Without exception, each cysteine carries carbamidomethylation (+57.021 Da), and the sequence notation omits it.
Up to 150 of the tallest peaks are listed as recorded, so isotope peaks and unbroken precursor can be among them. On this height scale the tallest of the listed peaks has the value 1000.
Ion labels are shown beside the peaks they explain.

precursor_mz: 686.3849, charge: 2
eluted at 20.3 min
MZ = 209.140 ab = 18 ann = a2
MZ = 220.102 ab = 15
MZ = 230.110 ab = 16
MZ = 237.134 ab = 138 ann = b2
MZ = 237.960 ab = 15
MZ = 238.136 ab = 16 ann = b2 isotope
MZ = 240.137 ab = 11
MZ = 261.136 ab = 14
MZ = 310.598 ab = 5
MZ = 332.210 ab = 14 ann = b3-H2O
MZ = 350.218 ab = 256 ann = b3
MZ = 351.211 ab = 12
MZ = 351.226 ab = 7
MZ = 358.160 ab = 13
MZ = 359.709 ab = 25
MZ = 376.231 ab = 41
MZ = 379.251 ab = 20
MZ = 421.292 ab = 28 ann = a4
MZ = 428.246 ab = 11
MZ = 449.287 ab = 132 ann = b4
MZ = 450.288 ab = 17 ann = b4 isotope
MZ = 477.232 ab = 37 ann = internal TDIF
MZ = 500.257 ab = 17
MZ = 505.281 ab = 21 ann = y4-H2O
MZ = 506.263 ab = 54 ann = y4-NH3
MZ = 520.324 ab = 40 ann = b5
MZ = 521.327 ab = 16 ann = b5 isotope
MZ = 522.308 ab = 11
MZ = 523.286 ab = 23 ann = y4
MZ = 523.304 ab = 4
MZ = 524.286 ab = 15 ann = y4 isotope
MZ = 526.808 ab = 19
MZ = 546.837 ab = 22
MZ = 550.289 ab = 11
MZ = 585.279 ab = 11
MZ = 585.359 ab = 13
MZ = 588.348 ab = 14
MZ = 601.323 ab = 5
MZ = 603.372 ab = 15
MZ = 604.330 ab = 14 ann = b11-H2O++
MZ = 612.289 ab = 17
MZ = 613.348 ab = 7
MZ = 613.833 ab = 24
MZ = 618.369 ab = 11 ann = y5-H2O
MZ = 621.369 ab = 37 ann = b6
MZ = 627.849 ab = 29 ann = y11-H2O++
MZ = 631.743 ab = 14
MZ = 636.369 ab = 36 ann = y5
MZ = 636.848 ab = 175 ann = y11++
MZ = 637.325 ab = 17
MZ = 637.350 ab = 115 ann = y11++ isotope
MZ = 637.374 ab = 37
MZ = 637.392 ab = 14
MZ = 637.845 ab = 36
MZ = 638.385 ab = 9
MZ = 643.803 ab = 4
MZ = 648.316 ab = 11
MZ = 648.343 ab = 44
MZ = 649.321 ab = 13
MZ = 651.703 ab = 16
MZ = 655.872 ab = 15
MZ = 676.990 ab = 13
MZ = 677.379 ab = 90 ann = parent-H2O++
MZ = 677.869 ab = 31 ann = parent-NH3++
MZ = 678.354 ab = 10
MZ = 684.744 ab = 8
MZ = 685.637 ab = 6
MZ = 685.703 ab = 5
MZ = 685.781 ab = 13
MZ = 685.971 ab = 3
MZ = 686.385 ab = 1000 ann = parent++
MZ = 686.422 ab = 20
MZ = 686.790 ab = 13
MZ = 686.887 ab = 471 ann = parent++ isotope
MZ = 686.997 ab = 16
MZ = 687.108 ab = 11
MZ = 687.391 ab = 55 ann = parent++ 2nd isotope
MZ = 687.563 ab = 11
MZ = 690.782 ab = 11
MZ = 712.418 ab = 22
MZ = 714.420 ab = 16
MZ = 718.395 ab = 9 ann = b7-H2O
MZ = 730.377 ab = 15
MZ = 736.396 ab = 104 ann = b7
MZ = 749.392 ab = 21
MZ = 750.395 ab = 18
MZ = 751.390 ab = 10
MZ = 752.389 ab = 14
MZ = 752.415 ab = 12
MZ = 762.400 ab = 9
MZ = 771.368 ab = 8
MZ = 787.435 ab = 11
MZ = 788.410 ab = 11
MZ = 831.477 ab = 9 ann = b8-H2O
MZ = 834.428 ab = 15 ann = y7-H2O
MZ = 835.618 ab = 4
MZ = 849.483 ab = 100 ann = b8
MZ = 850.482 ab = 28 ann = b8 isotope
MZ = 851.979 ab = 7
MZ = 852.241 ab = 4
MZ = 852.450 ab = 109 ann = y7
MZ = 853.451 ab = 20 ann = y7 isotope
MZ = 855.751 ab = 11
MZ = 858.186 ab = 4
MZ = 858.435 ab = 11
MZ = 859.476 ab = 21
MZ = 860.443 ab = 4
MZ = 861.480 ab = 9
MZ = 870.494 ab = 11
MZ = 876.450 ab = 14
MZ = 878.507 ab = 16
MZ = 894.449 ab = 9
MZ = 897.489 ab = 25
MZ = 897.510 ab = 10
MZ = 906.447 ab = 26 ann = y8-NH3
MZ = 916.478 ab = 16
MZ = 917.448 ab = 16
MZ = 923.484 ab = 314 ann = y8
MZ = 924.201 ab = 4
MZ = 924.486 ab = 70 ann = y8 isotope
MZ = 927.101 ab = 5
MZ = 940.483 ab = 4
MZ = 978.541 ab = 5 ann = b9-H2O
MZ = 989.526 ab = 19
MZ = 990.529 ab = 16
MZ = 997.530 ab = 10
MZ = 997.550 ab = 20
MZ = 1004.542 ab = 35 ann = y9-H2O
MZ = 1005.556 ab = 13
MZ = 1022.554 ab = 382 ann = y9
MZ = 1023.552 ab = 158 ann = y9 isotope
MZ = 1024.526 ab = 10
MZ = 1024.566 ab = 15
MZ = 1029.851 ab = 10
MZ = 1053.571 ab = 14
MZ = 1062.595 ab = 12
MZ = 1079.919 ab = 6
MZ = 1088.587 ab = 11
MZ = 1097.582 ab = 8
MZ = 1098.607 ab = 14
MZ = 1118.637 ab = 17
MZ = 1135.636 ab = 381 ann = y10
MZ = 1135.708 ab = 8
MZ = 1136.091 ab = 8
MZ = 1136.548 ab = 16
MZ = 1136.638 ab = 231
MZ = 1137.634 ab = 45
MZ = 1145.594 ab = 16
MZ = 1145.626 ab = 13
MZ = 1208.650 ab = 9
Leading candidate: VHLVATDIFTQK
Confidence: 0.99
Elemental formula: C63H102N16O18 | Theoretical neutral mass: 1370.7558 Da | Precursor error: -0.4 ppm | Source protein: Eukaryotic translation initiation factor 5A (DAPK24_032060, A0AAV5R7Q6) | Location: 57-68 | Species: Pichia kluyveri

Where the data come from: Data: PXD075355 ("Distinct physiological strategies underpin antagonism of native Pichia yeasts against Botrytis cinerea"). Species listed for the study: Pichia kudriavzevii and Pichia kluyveri. Recorded for this sample: material: cells from culture; treatment: mono-culture. The proteins underwent trypsin digestion. Which instrument? timsTOF Pro.